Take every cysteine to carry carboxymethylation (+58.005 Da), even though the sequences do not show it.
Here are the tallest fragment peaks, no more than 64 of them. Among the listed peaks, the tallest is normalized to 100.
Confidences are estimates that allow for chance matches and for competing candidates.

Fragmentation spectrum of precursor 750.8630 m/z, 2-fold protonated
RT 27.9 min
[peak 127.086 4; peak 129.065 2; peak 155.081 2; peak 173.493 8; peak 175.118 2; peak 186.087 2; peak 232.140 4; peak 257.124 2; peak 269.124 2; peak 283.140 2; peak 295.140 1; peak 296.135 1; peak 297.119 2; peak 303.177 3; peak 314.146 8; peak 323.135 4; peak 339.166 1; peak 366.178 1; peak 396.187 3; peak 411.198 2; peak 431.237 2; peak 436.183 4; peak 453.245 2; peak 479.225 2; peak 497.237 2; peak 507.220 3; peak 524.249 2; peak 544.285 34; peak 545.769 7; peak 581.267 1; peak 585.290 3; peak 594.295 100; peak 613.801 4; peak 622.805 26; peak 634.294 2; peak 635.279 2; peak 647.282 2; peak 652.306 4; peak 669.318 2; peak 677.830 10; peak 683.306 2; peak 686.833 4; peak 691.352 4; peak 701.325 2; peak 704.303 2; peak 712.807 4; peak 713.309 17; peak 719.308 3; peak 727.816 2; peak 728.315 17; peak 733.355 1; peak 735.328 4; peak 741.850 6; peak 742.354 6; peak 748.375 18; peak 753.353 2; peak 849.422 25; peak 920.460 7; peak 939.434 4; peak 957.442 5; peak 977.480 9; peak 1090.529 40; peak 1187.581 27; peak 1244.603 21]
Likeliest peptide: GAQGPP(ox)GATGFP(ox)GAAGR, probability 90%
Mods: oxidation on P6 and oxidation on P12; Molecular formula: C63H97N21O22; Share of listed intensity explained: 83%; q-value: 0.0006
Fragment annotation: 127.086 -> internal-GP-CO, 129.065 -> b2, 155.081 -> internal-GP, 175.118 -> y1, 186.087 -> internal-QG, 232.140 -> y2, 257.124 -> b3, 283.140 -> internal-QGP, 296.135 -> b4-H2O, 297.119 -> b4-NH3, 303.177 -> y3, 314.146 -> b4, 339.166 -> internal-PP(ox)GA, 366.178 -> y8-NH3 2+, 396.187 -> internal-QGPP(ox), 411.198 -> b5, 431.237 -> y5, 497.237 -> internal-PP(ox)GATG, 507.220 -> b6-NH3, 524.249 -> b6, 544.285 -> y6, 545.769 -> y12 2+, 581.267 -> b7, 585.290 -> y13-H2O 2+, 594.295 -> y13 2+, 613.801 -> y14-H2O 2+, 622.805 -> y14 2+, 634.294 -> b8-H2O, 635.279 -> b8-NH3, 652.306 -> b8, 677.830 -> y15-H2O 2+, 686.833 -> y15 2+, 691.352 -> y7, 742.354 -> precursor-NH3 2+, 748.375 -> y8, 753.353 -> b9, 849.422 -> y9, 920.460 -> y10, 939.434 -> b11-H2O, 957.442 -> b11, 977.480 -> y11, 1090.529 -> y12, 1187.581 -> y13, 1244.603 -> y14

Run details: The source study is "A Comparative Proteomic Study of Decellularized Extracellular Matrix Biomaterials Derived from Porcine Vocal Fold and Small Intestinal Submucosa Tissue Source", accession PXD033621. The sample derives from Sus scrofa. Recorded for this sample: material: vocal fold; treatment: decellularized. The peptides result from digestion with trypsin. Measurements were performed with Orbitrap Fusion as the instrument.